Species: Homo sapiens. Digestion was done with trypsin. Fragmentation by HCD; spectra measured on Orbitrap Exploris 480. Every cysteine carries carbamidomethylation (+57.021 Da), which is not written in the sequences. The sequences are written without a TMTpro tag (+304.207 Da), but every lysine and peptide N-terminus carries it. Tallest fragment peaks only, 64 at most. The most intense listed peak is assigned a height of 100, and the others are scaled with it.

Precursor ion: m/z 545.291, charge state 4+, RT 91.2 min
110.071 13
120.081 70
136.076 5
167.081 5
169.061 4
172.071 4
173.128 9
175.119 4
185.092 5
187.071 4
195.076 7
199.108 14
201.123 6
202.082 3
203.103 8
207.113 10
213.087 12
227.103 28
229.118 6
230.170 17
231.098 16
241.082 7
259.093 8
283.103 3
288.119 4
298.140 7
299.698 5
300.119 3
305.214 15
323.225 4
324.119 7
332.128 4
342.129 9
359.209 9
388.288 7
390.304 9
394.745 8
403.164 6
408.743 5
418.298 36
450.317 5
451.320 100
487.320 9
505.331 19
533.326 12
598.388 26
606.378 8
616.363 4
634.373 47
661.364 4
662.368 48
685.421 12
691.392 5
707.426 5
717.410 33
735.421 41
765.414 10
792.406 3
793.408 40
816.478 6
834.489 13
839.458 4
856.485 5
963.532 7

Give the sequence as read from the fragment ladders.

A neutral mass of 2177.135 Da follows from the precursor at m/z 545.291 with charge 4+.

y series (read from the C-terminus; start 19.018, water plus a proton):
y1 451.320: +432.302 = K(+304.21)
y2 598.388: +147.068 = F
y3 685.421: +87.033 = S
y5 856.485: +171.064 = possibly G + N
Delta (MH+ - last y): 1321.66 = a gap of unknown composition

In the b series, reading runs from the N-terminus and begins at a proton (1.007):
b1 418.298: +417.291 = L/I with the terminal +304.21
b2 505.331: +87.033 = S
b3 634.373: +129.042 = E
b4 735.421: +101.048 = T
b5 834.489: +99.068 = V
b6 963.532: +129.043 = E

Across the two ladders, b 963.532 to the complement of y 856.485: 359.13 = a gap of unknown composition

The steps fix LSETVE[359.13 Da][171.064 Da]SFK, where a mass stands for residues that they leave open. Mass does not tell L from I, so L stands for either.

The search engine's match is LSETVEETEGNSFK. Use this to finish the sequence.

ETE weighs 359.133, for the gap of 359.13.
GN weighs 171.064, for the gap of 171.064.
Peptide mass: 2177.135 Da (calculated).

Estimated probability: 99%
Identified fragments: imm(F) 120.081 | internal EG-H2O 169.061 | internal GN 172.071 | internal TV-CO 173.128 | internal EG 187.071 | internal TV 201.123 | internal NS 202.082 | internal ET-CO 203.103 | internal ET-H2O 213.087 | internal VE 229.118 | internal ET 231.098 | internal EE-H2O 241.082 | internal EE 259.093 | internal TEG 288.119 | y2++ 299.698 | tag ion 305.214 | a1 390.304 | b1 418.298 | y1 451.320 | b2-H2O 487.320 | b2 505.331 | y2 598.388 | a3 606.378 | b3-H2O 616.363 | b3 634.373 | y3 685.421 | a4 707.426 | b4-H2O 717.410 | b4 735.421 | b5-H2O 816.478 | b5 834.489 | y5-NH3 839.458 | y5 856.485 | b6 963.532